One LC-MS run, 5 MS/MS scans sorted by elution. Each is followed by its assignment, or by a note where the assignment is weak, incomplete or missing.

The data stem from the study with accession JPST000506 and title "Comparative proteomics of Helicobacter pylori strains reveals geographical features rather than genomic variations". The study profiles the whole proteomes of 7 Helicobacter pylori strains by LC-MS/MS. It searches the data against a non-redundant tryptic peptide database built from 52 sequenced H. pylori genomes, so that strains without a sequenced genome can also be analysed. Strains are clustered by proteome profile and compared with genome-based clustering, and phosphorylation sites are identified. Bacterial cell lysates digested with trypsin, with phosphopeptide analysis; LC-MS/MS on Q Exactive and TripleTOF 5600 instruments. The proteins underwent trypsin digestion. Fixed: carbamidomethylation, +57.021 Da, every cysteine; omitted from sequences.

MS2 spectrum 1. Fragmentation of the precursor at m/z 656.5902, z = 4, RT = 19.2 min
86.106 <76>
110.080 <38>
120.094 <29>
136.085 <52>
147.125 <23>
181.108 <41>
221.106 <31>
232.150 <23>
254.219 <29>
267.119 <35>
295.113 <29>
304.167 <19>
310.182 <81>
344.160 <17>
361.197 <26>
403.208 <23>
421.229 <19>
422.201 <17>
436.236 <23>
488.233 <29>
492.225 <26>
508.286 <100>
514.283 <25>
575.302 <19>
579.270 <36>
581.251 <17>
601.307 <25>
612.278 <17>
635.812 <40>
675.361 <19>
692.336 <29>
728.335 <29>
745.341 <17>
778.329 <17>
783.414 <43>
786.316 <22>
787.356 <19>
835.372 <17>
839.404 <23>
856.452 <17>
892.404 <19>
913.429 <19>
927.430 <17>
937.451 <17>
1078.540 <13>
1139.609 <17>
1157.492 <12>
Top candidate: IPM[+15.9949]FGICLGHQLLSIAQGYPTYK (weak, 60%)
Fragment annotation: {"y(2)": 310.18, "int(LGHQ)": 436.24, "y(4)": 508.29, "b(11)^2+": 635.81, "b(6)": 675.36, "b(12)^2+": 692.34, "b(14)-18^2+": 783.41, "b(7)": 835.37, "y(7)-17": 839.40}

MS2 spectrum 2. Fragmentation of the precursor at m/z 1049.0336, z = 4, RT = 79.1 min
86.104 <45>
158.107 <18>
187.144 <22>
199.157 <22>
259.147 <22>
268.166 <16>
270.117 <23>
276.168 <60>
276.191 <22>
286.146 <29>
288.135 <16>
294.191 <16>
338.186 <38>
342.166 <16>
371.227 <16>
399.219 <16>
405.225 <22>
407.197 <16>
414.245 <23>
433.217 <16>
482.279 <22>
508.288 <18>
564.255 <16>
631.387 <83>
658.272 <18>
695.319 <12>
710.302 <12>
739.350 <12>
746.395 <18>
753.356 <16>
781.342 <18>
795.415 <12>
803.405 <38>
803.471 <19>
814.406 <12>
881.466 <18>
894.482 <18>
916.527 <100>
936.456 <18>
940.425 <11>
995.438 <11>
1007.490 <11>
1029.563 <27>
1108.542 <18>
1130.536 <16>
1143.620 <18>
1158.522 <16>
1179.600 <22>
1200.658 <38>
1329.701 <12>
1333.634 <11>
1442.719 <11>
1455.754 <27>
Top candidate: VVGETIYLTAIQEDSHIIAPASTPIDEEGNILGDLIETR (weak, 45%) / IVGETIYLTAIQEDSHVIAPASTPIDEEGNILGDLIETR (very weak, 15%)
The evidence is split between these peptides.
Fragment annotation (first sequence): {"y(2)": 276.17, "y(5)": 631.39, "y(6)": 746.40, "y(8)": 916.53, "b(10)-18": 1029.56, "y(10)": 1143.62, "y(11)": 1200.66, "y(12)": 1329.70}

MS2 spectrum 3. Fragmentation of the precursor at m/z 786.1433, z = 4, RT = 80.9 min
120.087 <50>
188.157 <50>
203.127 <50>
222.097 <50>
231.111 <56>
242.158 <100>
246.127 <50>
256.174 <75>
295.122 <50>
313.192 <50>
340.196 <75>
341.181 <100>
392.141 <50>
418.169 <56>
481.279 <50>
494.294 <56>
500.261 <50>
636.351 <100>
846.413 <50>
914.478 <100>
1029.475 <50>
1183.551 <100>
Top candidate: ALALGASSVMIGSLLAGTEESPGDFMIYQGR (weak, 60%)
Fragment annotation: {"y(5)": 636.35, "y(8)": 1029.48, "y(10)": 1183.55}

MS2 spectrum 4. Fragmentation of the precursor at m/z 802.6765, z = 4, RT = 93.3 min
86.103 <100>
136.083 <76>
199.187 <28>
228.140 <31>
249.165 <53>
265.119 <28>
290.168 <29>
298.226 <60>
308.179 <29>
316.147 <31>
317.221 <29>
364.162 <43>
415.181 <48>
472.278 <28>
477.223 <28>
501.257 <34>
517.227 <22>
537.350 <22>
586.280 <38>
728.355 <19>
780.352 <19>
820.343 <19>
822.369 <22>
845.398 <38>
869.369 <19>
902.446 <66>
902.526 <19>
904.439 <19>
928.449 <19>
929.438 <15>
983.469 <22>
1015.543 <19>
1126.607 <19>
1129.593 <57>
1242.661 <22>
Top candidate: IALITGVTGQDGSYLAEYLLNLGYEVHGLK (weak, 60%)
Fragment annotation: {"y(3)": 317.22, "y(9)": 1015.54, "b(12)": 1126.61, "y(10)": 1129.59, "y(11)": 1242.66}

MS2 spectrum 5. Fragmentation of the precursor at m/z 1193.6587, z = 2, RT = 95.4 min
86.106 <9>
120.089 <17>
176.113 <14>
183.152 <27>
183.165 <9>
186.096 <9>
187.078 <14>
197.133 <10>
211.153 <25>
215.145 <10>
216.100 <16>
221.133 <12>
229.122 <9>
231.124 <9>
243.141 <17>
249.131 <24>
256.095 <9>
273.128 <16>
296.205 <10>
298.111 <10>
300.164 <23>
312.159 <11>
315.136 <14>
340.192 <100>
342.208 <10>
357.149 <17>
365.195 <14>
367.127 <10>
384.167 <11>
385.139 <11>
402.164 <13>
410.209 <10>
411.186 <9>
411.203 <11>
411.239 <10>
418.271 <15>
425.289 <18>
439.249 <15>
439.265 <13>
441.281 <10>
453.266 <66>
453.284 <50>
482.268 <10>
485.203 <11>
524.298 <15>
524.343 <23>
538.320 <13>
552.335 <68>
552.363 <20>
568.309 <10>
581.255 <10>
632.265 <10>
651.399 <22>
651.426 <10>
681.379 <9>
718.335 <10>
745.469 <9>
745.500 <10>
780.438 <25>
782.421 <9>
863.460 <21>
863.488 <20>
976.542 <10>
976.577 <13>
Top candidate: FTSQGELVPLEIVVETILSAIK (weak, 60%)
Fragment annotation: {"y(4)": 418.27, "b(6)-18": 632.27, "y(7)": 745.47}